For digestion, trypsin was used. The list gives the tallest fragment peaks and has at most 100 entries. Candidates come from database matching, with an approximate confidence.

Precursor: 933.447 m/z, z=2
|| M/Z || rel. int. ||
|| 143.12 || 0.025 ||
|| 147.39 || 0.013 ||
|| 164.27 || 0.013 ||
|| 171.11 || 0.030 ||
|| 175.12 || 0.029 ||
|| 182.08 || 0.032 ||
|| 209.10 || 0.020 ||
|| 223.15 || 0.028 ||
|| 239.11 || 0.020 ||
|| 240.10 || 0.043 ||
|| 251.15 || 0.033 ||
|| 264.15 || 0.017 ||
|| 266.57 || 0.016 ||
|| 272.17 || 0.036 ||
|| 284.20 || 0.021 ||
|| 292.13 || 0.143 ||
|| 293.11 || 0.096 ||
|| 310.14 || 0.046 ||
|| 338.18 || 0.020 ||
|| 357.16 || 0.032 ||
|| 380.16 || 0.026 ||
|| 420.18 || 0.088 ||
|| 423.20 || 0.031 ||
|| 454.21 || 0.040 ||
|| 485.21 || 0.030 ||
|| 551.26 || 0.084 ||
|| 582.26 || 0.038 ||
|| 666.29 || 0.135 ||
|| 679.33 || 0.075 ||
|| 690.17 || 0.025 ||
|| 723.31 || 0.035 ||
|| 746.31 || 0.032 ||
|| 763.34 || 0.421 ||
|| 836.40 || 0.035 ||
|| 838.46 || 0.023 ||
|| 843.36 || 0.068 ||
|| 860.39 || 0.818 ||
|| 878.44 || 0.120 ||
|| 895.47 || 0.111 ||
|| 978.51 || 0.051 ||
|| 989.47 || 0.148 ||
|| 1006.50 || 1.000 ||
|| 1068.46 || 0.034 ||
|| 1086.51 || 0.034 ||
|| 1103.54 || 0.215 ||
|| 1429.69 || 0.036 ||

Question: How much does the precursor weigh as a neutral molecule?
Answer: (m/z − 1.00728) × 2 = 1864.879 Da.

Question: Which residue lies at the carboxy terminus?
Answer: Y, tyrosine.

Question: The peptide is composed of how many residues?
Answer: 16 amino acid residues.

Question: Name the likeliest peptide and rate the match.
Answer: AVISQQHNQPPPMQQY
ID confidence: very high
Competing matches: none

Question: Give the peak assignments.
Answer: 182.08: y1, 310.14: y2, 666.29: y5, 763.34: y6, 860.39: y7, 171.11: b2, 284.20: b3, 878.44: b8, 1006.50: b9, 1103.54: b10, 292.13: y2-H2O, 293.11: y2-NH3, 420.18: y3-H2O, 746.31: y6-NH3, 843.36: y7-NH3, 989.47: b9-NH3, 143.12: a2, 978.51: a9, 357.16: internal PMQ, 423.20: internal PPPM, 454.21: internal PPMQ, 485.21: internal PMQQ, 551.26: internal PPPMQ

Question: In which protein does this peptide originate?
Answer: Zinc finger CCCH domain-containing protein 4 (At1g07360, Q9LNV5), residues 323 to 338 (not unique: other genes encoding it, 2).

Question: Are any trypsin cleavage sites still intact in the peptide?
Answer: Count: 0.

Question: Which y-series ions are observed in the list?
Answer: y1, y2, y5, y6 and y7.

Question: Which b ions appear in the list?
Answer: b2, b3, b8, b9 and b10.